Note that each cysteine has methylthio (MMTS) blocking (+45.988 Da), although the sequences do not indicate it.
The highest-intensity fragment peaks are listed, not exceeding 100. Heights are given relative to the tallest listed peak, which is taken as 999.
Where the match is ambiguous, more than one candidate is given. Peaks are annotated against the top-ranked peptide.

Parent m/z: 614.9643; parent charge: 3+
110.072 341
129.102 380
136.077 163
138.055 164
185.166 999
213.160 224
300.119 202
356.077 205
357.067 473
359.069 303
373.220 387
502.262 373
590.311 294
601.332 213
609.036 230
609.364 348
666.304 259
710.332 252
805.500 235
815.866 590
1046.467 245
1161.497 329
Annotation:
185.166 a2
213.160 b2
373.220 y3
502.262 y4
601.332 y5
815.866 y14 2+
1046.467 y9
1161.497 y10
Candidates:
1. IVPDEKDTDNDVEPTR [0.90]
Modified residues: none
Formula: C76H123N21O32
Matched intensity: 47%
Backbone bonds with an ion: 6 of 15
Protein match: Lon protease homolog, mitochondrial (PIM1, P36775)
Position in protein: 113-128
Order not fixed by the main ion series: I1-V2, P3-K6, T8-D11, P14-R16

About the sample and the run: The sample was obtained from Saccharomyces cerevisiae. Percoll-gradient purified mitochondria from YPGlyA-grown cells, guanidine lysis, acetone precipitation, tryptic digestion; Evosep One with Orbitrap Exploris 480, DDA positive mode; searches include phosphoadenosine (HKSTY) and phosphorylation variable modifications. Experimental condition: material: mitochondria; method: Orbitrap Exploris 480, DDA positive mode. Proteolysis was carried out with trypsin.